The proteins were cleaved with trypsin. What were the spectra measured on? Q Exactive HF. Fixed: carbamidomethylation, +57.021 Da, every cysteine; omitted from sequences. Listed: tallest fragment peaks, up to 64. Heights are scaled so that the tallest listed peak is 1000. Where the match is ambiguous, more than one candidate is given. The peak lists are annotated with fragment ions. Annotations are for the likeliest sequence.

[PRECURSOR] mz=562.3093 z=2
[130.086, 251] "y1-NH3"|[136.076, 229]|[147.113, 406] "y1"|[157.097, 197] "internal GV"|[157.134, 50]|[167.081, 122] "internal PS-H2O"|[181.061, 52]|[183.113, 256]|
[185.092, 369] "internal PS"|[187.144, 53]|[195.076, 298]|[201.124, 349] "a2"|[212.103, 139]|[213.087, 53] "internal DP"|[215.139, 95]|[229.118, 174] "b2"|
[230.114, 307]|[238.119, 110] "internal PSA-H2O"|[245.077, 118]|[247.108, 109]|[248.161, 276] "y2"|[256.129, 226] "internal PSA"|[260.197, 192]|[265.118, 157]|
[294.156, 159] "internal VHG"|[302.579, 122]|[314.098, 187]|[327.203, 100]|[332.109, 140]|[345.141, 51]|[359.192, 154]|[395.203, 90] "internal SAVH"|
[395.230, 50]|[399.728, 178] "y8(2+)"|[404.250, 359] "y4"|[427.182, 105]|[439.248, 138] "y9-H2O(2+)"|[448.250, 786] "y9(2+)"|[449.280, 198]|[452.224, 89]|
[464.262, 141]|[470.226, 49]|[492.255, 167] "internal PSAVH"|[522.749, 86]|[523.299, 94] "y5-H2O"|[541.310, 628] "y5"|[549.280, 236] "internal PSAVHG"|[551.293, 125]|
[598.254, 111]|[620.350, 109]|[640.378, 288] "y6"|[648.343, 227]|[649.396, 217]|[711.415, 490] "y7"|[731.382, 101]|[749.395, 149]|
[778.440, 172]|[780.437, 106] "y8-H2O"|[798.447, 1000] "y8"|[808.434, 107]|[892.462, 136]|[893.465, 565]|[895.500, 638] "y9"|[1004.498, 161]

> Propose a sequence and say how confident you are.
LDPSAVHGVTK (confidence 0.99)